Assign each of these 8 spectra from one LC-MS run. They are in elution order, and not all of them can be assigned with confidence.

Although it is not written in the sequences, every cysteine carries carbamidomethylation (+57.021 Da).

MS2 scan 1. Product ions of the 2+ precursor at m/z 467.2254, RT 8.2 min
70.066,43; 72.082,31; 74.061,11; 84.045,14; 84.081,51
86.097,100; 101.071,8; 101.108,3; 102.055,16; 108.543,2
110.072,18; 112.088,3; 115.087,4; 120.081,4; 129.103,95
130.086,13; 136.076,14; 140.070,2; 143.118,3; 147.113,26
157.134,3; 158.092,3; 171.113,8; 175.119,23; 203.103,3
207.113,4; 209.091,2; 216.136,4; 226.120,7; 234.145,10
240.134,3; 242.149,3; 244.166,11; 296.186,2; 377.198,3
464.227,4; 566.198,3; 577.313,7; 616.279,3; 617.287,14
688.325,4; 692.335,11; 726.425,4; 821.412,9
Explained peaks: none
Assignment: unassigned
Observed mass: 932.436 Da

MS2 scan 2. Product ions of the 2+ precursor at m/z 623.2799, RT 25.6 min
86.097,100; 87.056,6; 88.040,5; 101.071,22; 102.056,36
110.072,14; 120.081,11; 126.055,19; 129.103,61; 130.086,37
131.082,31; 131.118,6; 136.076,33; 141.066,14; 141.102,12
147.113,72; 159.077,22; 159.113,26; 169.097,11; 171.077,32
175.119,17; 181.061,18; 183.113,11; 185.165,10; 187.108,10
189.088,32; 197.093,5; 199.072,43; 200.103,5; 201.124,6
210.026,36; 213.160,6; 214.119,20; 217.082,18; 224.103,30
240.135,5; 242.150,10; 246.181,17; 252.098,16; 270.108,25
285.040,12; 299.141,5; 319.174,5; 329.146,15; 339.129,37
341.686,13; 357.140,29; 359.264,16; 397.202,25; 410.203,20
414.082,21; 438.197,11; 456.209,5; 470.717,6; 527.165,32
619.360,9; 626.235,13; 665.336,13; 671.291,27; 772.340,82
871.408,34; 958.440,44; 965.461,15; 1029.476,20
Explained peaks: none
Assignment: no reliable match
Observed mass: 1244.545 Da

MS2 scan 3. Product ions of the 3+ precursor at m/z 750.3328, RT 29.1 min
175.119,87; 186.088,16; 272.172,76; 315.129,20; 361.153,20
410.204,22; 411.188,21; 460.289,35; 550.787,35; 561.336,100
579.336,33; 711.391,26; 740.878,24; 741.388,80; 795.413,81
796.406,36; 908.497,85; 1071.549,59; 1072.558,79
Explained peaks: none
Assignment: none found
Observed mass: 2247.977 Da

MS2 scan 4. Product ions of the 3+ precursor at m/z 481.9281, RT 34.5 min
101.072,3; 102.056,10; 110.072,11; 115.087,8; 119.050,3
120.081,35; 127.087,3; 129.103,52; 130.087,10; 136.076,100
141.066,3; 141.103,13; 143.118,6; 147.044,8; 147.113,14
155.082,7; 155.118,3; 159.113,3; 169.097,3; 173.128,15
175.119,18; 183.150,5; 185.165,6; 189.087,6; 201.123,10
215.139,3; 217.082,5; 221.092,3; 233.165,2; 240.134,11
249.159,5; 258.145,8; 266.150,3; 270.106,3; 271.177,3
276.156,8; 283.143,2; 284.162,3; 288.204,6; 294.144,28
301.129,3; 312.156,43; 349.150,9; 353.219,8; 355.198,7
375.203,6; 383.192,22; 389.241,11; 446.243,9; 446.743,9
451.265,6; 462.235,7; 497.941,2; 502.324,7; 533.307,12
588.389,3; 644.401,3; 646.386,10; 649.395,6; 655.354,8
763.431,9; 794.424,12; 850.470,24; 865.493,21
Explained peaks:
mz,ion
175.119,y1
288.204,y2
451.265,y3
655.354,y5
865.493,y7
221.092,b2
271.177,y2-NH3
294.144,a3
355.198,int. EKP
102.056,Imm-E
120.081,Imm-F
136.076,Imm-Y
Assignment: YGTEKPLGFYIR
Confidence in the match: fairly high, 85%
Close rivals: none
Protein match: Partitioning defective 6 homolog beta (Pard6b, Q9JK83)
Residues: 163-174
Observed mass: 1442.762 Da

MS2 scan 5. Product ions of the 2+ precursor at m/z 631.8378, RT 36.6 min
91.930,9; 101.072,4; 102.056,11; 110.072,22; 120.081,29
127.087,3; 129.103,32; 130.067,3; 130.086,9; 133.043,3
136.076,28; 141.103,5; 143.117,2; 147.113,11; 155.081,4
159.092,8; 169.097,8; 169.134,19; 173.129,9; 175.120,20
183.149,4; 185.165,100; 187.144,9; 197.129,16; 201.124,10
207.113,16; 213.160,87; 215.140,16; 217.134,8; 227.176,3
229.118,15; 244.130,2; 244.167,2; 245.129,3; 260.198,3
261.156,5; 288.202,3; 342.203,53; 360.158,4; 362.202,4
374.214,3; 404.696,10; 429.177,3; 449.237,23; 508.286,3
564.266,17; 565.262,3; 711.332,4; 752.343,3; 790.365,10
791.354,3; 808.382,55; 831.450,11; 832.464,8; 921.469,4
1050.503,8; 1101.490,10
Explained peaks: none
Assignment: no confident match
Observed mass: 1261.661 Da

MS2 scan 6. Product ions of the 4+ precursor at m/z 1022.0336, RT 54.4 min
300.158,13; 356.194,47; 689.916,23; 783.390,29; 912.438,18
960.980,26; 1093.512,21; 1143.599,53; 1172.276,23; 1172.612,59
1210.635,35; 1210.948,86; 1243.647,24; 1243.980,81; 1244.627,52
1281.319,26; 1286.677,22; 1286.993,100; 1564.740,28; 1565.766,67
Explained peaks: none
Assignment: no reliable match
Observed mass: 4084.105 Da

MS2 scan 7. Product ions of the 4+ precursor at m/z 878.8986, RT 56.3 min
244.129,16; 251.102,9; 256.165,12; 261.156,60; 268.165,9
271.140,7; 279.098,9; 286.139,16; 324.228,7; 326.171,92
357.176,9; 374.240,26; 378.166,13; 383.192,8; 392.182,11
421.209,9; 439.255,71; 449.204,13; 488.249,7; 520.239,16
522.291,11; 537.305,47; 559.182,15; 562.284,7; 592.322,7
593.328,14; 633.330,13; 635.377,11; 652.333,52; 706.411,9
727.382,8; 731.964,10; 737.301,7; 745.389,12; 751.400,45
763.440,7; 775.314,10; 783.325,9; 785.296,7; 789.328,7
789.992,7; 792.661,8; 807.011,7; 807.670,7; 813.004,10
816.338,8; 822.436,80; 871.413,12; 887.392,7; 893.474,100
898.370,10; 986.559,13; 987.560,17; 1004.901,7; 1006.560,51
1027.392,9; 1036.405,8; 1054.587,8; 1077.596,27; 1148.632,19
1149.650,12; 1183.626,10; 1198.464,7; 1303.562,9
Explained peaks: none
Assignment: none found
Observed mass: 3511.565 Da

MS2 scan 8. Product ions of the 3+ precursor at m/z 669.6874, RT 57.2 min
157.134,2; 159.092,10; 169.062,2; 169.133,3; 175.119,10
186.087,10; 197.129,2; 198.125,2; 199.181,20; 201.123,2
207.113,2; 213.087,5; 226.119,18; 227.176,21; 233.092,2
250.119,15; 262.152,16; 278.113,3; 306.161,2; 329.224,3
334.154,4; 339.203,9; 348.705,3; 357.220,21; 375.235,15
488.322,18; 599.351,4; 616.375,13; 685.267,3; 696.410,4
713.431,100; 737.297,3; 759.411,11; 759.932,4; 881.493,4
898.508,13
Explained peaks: none
Assignment: none found
Observed mass: 2006.040 Da

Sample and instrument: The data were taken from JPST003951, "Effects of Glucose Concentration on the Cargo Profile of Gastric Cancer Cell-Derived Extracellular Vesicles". Source species: Mus musculus. Sample details: strain: GAN-KP gastric cancer cells; material: extracellular vesicles from conditioned medium. Digestion enzyme: trypsin. Acquisition was done on Q Exactive.